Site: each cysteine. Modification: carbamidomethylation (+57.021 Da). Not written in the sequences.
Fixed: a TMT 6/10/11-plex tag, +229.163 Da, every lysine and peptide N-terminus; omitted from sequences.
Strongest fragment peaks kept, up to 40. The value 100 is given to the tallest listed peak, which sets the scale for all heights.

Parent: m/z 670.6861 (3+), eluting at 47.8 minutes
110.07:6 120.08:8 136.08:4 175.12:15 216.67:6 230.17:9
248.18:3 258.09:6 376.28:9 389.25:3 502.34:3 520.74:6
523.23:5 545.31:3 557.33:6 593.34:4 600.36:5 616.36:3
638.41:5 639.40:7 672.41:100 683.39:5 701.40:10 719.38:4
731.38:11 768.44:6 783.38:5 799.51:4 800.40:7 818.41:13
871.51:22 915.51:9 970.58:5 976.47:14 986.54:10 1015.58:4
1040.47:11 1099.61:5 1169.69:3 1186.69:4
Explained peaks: 120.08 [immonium F]; 175.12 [y1+]; 230.17 [whole tag]; 520.74 [y9++]; 523.23 [y5+]; 600.36 [b4+]; 683.39 [b5-H2O+]; 701.40 [b5+]; 719.38 [y7-CH4SO+]; 783.38 [y7+]; 871.51 [b7+]; 970.58 [b8+]; 976.47 [y9-CH4SO+]; 1040.47 [y9+]
Putative peptide: AAVETLGVPCFLGGM[+15.9949]SR
Confidence: 90%
Chemical formula: C84[13C]4H145N22[15N]O26S2; Monoisotopic mass: 2009.0277 Da; Cleavages seen: 7 of 16; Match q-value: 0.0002; Measured neutral mass: 2009.036 Da; Residues whose order the peaks leave open: A1-E4, L6-G7, P9-C10, F11-L12, G13-S16

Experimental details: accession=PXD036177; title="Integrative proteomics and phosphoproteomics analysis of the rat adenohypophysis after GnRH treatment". organism=Rattus norvegicus. The sample: material: adenohypophysis; multiplexed conditions: negative control and GnRH (gonadorelin) treated. Protease used: trypsin. MS/MS on Q Exactive HF, fragmentation by HCD.